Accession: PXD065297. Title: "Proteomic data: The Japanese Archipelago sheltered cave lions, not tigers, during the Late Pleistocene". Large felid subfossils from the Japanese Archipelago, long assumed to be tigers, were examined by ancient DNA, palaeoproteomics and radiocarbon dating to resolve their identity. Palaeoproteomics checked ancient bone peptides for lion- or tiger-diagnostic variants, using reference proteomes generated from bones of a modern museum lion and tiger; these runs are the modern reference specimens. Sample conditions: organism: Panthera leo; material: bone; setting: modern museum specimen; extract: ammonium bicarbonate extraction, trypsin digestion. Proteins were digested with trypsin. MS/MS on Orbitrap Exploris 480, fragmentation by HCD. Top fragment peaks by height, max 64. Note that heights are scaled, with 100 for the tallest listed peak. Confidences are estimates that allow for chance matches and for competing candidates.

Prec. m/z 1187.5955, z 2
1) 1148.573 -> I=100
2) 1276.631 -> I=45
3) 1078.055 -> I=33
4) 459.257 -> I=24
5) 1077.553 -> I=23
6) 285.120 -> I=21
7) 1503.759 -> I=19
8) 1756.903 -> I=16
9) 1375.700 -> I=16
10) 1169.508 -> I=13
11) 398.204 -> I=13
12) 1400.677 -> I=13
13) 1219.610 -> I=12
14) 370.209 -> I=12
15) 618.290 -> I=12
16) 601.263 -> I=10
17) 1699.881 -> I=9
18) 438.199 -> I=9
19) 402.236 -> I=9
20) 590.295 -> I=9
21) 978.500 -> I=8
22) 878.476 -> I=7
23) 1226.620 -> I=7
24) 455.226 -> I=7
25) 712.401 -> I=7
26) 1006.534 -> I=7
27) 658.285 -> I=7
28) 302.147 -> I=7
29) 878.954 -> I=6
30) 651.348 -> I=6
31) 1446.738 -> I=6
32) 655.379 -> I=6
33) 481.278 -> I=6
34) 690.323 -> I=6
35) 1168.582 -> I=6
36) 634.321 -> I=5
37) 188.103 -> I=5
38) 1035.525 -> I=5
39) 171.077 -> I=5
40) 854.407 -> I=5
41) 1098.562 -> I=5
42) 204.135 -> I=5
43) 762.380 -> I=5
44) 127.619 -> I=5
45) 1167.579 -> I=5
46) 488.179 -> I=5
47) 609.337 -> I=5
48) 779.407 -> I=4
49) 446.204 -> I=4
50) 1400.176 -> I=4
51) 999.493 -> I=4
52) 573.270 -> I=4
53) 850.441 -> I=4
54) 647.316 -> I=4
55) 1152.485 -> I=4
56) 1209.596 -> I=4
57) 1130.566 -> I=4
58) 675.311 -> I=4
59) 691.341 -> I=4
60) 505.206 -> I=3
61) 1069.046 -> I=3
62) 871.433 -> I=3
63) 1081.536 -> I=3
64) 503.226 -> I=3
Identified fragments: no assignments
Matches: no reliable match